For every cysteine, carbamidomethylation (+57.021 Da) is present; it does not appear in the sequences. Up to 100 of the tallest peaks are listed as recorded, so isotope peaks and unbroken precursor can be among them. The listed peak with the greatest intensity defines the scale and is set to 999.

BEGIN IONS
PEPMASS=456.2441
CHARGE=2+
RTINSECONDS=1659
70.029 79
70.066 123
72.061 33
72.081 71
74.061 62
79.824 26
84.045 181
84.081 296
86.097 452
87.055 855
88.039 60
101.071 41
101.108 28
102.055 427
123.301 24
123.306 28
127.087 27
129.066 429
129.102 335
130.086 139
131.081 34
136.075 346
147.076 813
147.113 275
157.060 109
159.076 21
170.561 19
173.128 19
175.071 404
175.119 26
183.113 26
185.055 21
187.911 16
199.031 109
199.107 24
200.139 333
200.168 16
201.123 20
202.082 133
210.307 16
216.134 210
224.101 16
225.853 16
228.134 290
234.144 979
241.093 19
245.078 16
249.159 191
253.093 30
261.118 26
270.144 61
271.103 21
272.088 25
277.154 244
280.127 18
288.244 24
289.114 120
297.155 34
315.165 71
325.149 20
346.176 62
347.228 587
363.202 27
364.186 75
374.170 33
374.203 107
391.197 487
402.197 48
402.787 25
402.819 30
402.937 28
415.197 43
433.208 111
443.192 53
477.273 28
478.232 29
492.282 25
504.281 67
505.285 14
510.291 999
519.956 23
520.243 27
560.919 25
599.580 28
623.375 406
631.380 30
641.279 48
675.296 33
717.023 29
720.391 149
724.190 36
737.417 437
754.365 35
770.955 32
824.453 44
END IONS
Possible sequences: {"SSNIYISK": "99%"}
PTMs: none; Formula: C40H66N10O14; Calculated mass: 910.4760 Da; Intensity explained: 79%; Bonds covered: 7 of 7; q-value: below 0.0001; Organism: Schistosoma mansoni
Identified fragments:
510.29  y4
234.14  y2
87.06  N immonium
147.08  a2
347.23  y3
391.20  internal NIY
86.10  L/I immonium
737.42  y6
623.38  y5
175.07  b2
136.08  Y immonium
129.10  y1-H2O
200.14  internal NI-CO
84.08  K-NH3 immonium
228.13  internal NI
147.11  y1
277.15  internal IY
216.13  y2-H2O
249.16  internal IY-CO
720.39  y6-NH3
130.09  y1-NH3
202.08  internal SN
289.11  b3
157.06  b2-H2O
374.20  a4
364.19  internal YIS
315.17  internal SNI
504.28  internal NIYI
346.18  internal YIS-H2O
402.20  b4
824.45  y7
297.16  internal SNI-H2O
478.23  internal SNIY
101.11  K immonium
477.27  internal IYIS
183.11  internal IS-H2O
261.12  a3
492.28  y4-H2O
272.09  b3-NH3
271.10  b3-H2O
201.12  internal IS
173.13  internal IS-CO
505.29  internal NIYI iso1

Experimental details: Organism: Schistosoma mansoni. The sample: material: esophageal fragment of adult worm; time: adult, 45 days after mouse infection. Protease: trypsin. Spectrometer: Q Exactive HF.